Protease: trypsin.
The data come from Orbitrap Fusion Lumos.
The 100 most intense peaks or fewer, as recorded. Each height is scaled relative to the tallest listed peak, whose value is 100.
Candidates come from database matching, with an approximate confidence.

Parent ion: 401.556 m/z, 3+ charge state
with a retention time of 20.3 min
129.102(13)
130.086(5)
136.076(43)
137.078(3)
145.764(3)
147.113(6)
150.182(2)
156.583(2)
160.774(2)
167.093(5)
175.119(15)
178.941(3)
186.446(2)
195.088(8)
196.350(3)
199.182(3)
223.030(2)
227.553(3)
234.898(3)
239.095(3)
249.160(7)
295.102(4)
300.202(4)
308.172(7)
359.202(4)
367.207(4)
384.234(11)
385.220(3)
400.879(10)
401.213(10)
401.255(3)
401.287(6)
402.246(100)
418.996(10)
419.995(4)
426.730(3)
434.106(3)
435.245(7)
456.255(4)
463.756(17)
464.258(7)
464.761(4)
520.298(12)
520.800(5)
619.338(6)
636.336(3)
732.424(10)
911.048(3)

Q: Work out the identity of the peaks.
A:
y1 +K	147.11
y5	619.34
y6 +I	732.42
y7++ +H	435.25
y8++ +G	463.76
y9++ +I	520.30
y1-H2O	129.10
y1-NH3	130.09
y7-NH3++	426.73
a2	249.16
int(GH-CO)	167.09
int(GH)	195.09
int(IGH)	308.17
Y immonium	136.08
Y immonium M+1	137.08
y8++ M+1	464.26
y8++ M+2	464.76
y9++ M+1	520.80

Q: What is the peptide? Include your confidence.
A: YIGHIKENTK (99%)

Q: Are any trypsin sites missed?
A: 1, after K6.

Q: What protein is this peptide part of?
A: Type A flavoprotein, putative (EHI_096710, B1N2F9), residues 114 to 123.

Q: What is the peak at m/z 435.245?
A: m/z 435.245 = y7++; the last 7 residues (HIKENTK), charge 2+.